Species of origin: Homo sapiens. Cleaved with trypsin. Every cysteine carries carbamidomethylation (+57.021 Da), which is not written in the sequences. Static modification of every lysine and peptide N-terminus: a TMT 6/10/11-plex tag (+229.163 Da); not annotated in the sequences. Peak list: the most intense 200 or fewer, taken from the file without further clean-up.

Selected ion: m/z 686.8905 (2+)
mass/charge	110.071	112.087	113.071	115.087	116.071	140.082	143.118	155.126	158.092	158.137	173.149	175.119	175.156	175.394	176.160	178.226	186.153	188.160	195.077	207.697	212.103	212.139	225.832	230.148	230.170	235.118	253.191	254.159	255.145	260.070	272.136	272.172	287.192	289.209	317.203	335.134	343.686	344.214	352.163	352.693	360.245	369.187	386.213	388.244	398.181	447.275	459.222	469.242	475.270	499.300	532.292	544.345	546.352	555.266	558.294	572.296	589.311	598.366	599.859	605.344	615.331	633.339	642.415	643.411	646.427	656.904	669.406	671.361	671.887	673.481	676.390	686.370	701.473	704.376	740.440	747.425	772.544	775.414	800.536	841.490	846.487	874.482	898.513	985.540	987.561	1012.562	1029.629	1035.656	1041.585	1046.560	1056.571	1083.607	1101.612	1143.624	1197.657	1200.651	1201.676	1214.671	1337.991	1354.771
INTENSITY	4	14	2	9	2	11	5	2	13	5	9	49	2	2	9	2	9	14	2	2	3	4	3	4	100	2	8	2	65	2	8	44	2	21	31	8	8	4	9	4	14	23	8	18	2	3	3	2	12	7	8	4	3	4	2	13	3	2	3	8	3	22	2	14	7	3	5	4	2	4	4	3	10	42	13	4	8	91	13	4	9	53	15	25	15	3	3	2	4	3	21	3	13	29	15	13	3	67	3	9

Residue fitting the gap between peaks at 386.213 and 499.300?
Observed difference: 113.087. Matching residue: leucine or isoleucine (L/I). Residue mass: 113.084.

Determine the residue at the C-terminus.
The residue is arginine (R).

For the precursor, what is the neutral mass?
1371.766 Da, calculated as (m/z − 1.00728) × 2.

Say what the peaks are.
175.119 y1 +R
272.172 y2 +P
386.213 y3 +N
499.300 y4 +L
598.366 y5 +V
669.406 y6 +A
740.440 y7 +A
841.490 y8 +T
898.513 y9 +G
985.540 y10 +S
1056.571 y11 +A
317.203 b1 +S
388.244 b2 +A
475.270 b3 +S
532.292 b4 +G
633.339 b5 +T
704.376 b6 +A
775.414 b7 +A
874.482 b8 +V
987.561 b9 +L
1101.612 b10 +N
158.092 y1-17
254.159 y2-18
255.145 y2-17
369.187 y3-17
615.331 b5-18
1083.607 b10-18
289.209 a1
360.245 a2
447.275 a3
605.344 a5
846.487 a8
212.103 NP internal
112.087 imm. R-17
230.170 intact tag

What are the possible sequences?
1. SASGTAAVLNPR | 0.99

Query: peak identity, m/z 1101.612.
The ion b10 accounts for m/z 1101.612: the first 10 residues (SASGTAAVLN), charge 1+.

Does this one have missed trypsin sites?
None present.

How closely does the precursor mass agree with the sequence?
The theoretical m/z is 686.8909, which gives an error of -0.6 ppm.

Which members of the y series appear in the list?
y1, y2, y3, y4, y5, y6, y7, y8, y9, y10 and y11.